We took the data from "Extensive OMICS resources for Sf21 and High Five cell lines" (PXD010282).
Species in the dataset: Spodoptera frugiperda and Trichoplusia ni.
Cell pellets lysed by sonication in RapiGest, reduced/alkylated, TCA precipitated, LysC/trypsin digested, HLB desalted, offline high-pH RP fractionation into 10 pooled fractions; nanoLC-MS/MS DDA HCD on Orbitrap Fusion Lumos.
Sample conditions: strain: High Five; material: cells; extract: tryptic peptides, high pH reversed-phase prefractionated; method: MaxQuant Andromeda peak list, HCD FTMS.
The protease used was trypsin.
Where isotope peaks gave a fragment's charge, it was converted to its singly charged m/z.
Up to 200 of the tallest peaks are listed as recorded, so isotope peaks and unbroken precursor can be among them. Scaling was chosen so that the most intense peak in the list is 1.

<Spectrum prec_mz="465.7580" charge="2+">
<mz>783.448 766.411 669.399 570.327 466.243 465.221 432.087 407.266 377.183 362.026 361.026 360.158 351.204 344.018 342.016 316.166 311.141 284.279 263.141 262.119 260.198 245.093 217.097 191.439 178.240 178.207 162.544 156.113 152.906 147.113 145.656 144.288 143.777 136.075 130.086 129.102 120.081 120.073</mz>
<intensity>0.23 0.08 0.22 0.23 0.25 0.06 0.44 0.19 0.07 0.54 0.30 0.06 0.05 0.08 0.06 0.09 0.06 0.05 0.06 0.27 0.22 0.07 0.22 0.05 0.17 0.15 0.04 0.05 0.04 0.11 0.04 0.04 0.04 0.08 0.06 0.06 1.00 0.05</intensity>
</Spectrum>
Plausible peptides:
* FNVYFLK, confident, 99%
Modifications: none; Monoisotopic mass: 929.5011 Da; Backbone bonds with an ion: 6 of 6; Order not fixed by the main ion series: none
Ions assigned: [(120.081, "F immonium"), (129.102, "y1-H2O"), (130.086, "y1-NH3"), (136.075, "Y immonium"), (147.113, "y1"), (245.093, "b2-NH3"), (260.198, "y2"), (262.119, "b2"), (263.141, "int VY"), (311.141, "int YF"), (377.183, "int NVY"), (407.266, "y3"), (570.327, "y4"), (669.399, "y5"), (766.411, "y6-NH3"), (783.448, "y6")]